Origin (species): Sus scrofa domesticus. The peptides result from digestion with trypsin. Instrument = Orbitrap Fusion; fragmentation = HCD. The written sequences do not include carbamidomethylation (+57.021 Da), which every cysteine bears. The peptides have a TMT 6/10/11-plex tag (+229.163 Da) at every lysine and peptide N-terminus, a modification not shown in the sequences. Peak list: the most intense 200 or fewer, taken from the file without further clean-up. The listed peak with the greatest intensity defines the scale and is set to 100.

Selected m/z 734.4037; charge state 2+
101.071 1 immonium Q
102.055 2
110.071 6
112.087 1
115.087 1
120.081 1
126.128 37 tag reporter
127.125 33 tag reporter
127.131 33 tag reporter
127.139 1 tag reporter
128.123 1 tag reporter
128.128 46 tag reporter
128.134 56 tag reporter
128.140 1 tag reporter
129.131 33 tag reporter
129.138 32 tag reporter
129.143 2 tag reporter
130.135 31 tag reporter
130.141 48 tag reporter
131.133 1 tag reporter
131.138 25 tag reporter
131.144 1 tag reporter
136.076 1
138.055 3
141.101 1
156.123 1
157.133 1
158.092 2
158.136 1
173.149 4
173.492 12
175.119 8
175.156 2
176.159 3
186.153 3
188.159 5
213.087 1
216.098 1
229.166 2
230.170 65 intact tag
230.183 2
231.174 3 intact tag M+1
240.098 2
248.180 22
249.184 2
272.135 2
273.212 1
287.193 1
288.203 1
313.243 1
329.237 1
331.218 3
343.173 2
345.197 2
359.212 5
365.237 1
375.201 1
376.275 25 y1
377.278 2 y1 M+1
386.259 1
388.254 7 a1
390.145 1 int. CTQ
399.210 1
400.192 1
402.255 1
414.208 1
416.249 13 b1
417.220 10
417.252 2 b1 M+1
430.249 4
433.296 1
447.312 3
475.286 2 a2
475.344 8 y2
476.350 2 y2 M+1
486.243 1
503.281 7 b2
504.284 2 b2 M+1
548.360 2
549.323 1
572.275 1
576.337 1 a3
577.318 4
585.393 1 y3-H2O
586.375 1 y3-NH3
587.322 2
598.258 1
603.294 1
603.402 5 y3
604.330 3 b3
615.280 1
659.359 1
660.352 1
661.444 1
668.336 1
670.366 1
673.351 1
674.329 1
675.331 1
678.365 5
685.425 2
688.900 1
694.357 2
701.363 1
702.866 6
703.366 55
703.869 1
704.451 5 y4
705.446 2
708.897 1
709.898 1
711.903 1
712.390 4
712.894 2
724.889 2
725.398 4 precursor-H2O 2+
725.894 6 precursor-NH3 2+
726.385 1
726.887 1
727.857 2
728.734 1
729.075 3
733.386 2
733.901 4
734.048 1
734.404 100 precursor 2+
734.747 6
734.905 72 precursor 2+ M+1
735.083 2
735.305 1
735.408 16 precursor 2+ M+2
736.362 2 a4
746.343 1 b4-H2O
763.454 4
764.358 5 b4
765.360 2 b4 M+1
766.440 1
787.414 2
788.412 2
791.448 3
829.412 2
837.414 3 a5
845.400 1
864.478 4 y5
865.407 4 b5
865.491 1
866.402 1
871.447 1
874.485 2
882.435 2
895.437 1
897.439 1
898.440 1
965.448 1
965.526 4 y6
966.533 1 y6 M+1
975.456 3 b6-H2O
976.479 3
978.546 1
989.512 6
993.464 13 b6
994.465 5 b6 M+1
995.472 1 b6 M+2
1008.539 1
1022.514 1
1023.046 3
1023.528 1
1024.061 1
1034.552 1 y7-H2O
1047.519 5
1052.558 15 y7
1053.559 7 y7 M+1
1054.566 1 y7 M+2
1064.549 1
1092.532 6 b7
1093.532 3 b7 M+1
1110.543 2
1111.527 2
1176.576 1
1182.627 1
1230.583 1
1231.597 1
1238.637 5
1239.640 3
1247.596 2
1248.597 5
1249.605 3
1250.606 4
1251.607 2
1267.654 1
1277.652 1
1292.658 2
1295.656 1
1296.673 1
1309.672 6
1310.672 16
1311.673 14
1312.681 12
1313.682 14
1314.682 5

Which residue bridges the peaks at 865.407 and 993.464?
The two peaks differ by 128.057; this matches glutamine (Q), residue mass 128.059.

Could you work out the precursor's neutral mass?
The value is 1466.793 Da, the product of (m/z − 1.00728) and 2.

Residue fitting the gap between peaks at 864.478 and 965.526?
The difference is 101.048, which corresponds to threonine (T), residue mass 101.048.

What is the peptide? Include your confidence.
WSTCTQVK
ID confidence: 0.99
Could also be: none close
Apparently also in the isolation window: EAFTLM[Oxidation]DQNR (2+, m/z 735.36): y1 175.119, y3 417.220, b2 430.249, b3 577.318, b4 678.365, b5 791.448